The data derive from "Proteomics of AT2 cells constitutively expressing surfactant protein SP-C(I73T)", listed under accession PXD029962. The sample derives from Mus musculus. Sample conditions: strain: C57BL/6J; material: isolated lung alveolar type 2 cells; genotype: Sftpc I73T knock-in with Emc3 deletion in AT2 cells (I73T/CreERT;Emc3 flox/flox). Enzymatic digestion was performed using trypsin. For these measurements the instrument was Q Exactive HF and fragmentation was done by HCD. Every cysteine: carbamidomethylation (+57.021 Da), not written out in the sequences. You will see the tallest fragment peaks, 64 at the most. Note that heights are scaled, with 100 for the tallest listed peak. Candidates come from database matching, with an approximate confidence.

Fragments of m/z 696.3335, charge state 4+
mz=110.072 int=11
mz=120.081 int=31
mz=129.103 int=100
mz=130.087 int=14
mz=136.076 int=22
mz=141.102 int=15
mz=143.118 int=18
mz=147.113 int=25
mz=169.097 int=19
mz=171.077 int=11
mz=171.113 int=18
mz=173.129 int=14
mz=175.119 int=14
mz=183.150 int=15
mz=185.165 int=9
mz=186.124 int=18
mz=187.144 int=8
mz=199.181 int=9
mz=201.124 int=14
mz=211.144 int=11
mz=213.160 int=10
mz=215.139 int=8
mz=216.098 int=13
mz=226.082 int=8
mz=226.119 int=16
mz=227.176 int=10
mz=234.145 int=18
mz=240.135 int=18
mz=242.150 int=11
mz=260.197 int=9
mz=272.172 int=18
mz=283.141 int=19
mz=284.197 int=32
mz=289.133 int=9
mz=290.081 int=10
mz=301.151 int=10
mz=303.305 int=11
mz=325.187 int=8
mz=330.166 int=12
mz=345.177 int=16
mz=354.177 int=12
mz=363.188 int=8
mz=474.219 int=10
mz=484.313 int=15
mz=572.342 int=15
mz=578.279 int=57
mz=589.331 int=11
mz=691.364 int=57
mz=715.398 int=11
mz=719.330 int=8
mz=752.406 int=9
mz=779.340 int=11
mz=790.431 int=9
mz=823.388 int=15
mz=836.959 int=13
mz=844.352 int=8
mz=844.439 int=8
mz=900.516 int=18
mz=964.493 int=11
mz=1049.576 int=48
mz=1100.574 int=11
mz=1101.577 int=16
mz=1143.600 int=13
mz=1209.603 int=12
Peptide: GSNTCELVFEDCKVPAANVLSQESK
Est. probability: 0.90
Other candidates: n/a
Formula: C116H188N32O43S2
Monoisotopic mass: 2781.2949 Da
Explained intensity: 37%
Bond coverage: 7 of 24
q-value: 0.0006
Protein's organism: Mus musculus
Measured neutral mass: 2781.305 Da
Order not fixed by the main ion series: G1-V14, P15-N18, S21-Q22
Fragment annotation:
mz=110.072 int=11 <unassigned>
mz=120.081 int=31 <Imm-F>
mz=129.103 int=100 <y1-H2O>
mz=130.087 int=14 <y1-NH3>
mz=136.076 int=22 <unassigned>
mz=141.102 int=15 <unassigned>
mz=143.118 int=18 <unassigned>
mz=147.113 int=25 <y1>
mz=169.097 int=19 <unassigned>
mz=171.077 int=11 <unassigned>
mz=171.113 int=18 <unassigned>
mz=173.129 int=14 <unassigned>
mz=175.119 int=14 <unassigned>
mz=183.150 int=15 <unassigned>
mz=185.165 int=9 <unassigned>
mz=186.124 int=18 <unassigned>
mz=187.144 int=8 <unassigned>
mz=199.181 int=9 <unassigned>
mz=201.124 int=14 <unassigned>
mz=211.144 int=11 <unassigned>
mz=213.160 int=10 <unassigned>
mz=215.139 int=8 <unassigned>
mz=216.098 int=13 <unassigned>
mz=226.082 int=8 <unassigned>
mz=226.119 int=16 <unassigned>
mz=227.176 int=10 <unassigned>
mz=234.145 int=18 <y2>
mz=240.135 int=18 <internal-PAA>
mz=242.150 int=11 <unassigned>
mz=260.197 int=9 <unassigned>
mz=272.172 int=18 <unassigned>
mz=283.141 int=19 <unassigned>
mz=284.197 int=32 <unassigned>
mz=289.133 int=9 <unassigned>
mz=290.081 int=10 <unassigned>
mz=301.151 int=10 <unassigned>
mz=303.305 int=11 <unassigned>
mz=325.187 int=8 <unassigned>
mz=330.166 int=12 <unassigned>
mz=345.177 int=16 <y3-H2O>
mz=354.177 int=12 <internal-PAAN>
mz=363.188 int=8 <y3>
mz=474.219 int=10 <y4-NH3>
mz=484.313 int=15 <unassigned>
mz=572.342 int=15 <unassigned>
mz=578.279 int=57 <y5>
mz=589.331 int=11 <unassigned>
mz=691.364 int=57 <y6>
mz=715.398 int=11 <unassigned>
mz=719.330 int=8 <unassigned>
mz=752.406 int=9 <unassigned>
mz=779.340 int=11 <unassigned>
mz=790.431 int=9 <y7>
mz=823.388 int=15 <unassigned>
mz=836.959 int=13 <unassigned>
mz=844.352 int=8 <b8-NH3>
mz=844.439 int=8 <unassigned>
mz=900.516 int=18 <unassigned>
mz=964.493 int=11 <unassigned>
mz=1049.576 int=48 <unassigned>
mz=1100.574 int=11 <unassigned>
mz=1101.577 int=16 <unassigned>
mz=1143.600 int=13 <y11>
mz=1209.603 int=12 <unassigned>
Further peaks fit a co-eluting peptide: AVLLLQNQCPSITEHIPR (3+, m/z 697.05): 171.113 (b2), 175.119 (y1), 272.172 (y2), 284.197 (b3), 752.406 (y6), 1049.576 (y9), 1209.603 (y10)